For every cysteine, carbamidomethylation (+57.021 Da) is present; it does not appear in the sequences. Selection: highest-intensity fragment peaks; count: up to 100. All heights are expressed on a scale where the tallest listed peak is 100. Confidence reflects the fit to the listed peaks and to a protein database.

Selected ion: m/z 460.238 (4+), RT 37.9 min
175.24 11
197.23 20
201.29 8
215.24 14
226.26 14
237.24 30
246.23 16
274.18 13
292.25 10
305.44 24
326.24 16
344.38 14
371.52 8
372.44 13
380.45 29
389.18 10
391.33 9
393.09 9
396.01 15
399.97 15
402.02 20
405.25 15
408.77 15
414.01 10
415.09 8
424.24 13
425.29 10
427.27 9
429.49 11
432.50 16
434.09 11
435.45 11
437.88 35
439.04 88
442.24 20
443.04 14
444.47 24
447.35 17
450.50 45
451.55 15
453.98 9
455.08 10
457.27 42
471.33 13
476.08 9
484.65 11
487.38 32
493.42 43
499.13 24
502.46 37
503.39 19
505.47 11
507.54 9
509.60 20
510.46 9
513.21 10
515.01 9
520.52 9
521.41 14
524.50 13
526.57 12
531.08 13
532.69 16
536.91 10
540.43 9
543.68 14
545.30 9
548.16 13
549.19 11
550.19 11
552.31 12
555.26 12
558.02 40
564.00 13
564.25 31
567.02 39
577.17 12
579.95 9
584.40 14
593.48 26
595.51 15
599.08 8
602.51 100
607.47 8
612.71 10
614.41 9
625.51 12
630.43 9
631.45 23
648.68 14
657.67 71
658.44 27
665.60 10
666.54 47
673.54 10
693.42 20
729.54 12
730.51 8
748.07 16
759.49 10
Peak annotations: 175.24 [y1]; 389.18 [y3]; 437.88 [y7^2]; 502.46 [y8^2]; 540.43 [b9^2]; 567.02 [y9^2]; 602.51 [y10^2]; 631.45 [y5]; 666.54 [y11^2]; 748.07 [y12^2]; 759.49 [y6]
Interpretation: ELTYQAEEDKKNLTR (99%)
Modified residues: none
Molecular formula: C78H128N22O29
Share of listed intensity explained: 19%
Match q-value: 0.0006
From protein: Myosin-15 isoform X1 (MYH15, A0ABM5FX89)
Residues: 1849-1863
Species: Pogona vitticeps

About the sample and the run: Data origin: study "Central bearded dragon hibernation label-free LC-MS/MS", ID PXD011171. Organism: Pogona vitticeps. Peptides were generated by digestion with trypsin. Analysis was carried out on Orbitrap Fusion Lumos. Fragments were measured at unit resolution, so match them within 0.5 m/z.